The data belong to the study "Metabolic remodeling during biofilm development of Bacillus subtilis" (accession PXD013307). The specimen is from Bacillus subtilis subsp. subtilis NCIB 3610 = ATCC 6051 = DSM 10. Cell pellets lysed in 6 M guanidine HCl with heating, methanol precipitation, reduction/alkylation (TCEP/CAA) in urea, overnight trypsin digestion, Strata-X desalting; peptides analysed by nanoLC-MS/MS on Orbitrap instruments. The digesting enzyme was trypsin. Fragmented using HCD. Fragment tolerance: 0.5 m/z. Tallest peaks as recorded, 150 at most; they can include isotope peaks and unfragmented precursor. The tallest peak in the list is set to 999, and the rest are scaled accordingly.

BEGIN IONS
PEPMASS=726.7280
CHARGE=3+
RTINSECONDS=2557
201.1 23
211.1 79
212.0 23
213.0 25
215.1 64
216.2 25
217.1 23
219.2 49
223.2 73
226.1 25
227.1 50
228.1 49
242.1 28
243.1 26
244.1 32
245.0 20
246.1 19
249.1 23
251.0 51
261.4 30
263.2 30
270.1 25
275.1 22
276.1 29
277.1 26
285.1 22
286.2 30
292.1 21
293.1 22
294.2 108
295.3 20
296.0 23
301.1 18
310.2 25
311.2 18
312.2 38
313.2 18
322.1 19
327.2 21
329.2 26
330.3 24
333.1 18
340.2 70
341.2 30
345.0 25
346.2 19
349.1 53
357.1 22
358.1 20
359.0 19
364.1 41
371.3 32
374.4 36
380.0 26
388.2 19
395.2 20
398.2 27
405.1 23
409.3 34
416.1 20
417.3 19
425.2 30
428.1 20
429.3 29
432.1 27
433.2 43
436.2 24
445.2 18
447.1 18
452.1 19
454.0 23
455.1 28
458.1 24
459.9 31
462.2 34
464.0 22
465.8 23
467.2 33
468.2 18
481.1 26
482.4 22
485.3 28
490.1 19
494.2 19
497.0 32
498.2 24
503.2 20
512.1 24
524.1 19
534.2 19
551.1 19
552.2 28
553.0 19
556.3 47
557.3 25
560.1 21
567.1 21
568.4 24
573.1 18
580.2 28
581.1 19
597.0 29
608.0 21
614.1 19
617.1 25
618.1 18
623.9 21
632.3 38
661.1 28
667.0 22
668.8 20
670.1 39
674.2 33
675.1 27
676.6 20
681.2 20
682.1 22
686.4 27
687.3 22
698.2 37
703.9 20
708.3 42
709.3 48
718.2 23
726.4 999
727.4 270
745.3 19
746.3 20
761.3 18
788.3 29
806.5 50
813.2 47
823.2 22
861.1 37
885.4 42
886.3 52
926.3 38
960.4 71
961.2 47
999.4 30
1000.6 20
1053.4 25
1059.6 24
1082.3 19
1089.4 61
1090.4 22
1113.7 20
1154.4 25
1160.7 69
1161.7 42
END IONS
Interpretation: LTDQGYQLVTVSQLEEVKK (0.99)
PTMs: none | Chemical formula: C96H160N24O33 | Calculated mass: 2177.1580 Da | Explained intensity: 10% | Cleavages seen: 11 of 18 | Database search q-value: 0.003 | Protein match: Peptidoglycan-N-acetylmuramic acid deacetylase PdaC (pdaC, O34798) | Protein's organism: Bacillus subtilis | Precursor neutral mass: 2177.162 Da | Order not fixed by the main ion series: L1-T2, D3-Q4, G5-Q7, L8-V9, S12-Q13
Labelled peaks:
| m/z | ion |
|---|---|
| 275.1 | y(2) |
| 374.4 | y(3) |
| 503.2 | y(4) |
| 632.3 | y(5) |
| 745.3 | y(6) |
| 960.4 | y(8) |
| 1059.6 | y(9) |
| 1160.7 | y(10) |
| 861.1 | y(15)²⁺ |
| 215.1 | b(2) |
| 458.1 | b(4) |
| 806.5 | b(7) |
| 961.2 | y(8) 13C |
| 1161.7 | y(10) 13C |